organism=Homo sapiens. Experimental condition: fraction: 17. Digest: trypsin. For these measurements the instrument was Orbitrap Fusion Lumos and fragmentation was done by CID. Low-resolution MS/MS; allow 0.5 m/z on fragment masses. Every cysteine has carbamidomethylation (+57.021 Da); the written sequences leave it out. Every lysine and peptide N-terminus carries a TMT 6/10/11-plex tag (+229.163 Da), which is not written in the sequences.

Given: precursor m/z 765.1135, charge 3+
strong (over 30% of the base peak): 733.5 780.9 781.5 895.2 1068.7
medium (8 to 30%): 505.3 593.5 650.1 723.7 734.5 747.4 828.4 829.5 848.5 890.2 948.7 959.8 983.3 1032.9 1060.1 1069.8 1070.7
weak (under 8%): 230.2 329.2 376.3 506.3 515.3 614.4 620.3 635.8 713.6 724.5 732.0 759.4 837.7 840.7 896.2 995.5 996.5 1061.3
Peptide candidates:
  VGEVVDKLFDLDEK, probability 0.99
Modifications: only the fixed ones | Molecular formula: C96[13C]12H176N19[15N]3O31 | Error: +0.1 ppm | Matched intensity: 63% | Bonds covered: 12 of 13 | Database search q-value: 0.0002 | From protein: Protein SAAL1 (SAAL1, Q96ER3) | Residues: 203-216 | Taxon: Homo sapiens
Peak labels:
329.2	b1
376.3	y1
505.3	y2
506.3	y2 isotope
515.3	b3
593.5	b7++
614.4	b4
620.3	y3
650.1	b8++
713.6	b5
723.7	b9++
733.5	y8++ or y4
759.4	prec-H2O+++
780.9	b10++
828.4	b6
829.5	b6 isotope
837.7	b11++
840.7	y10++
848.5	y5
890.2	y11++
895.2	b12++
959.8	b13++
983.3	y13++
995.5	y6
996.5	y6 isotope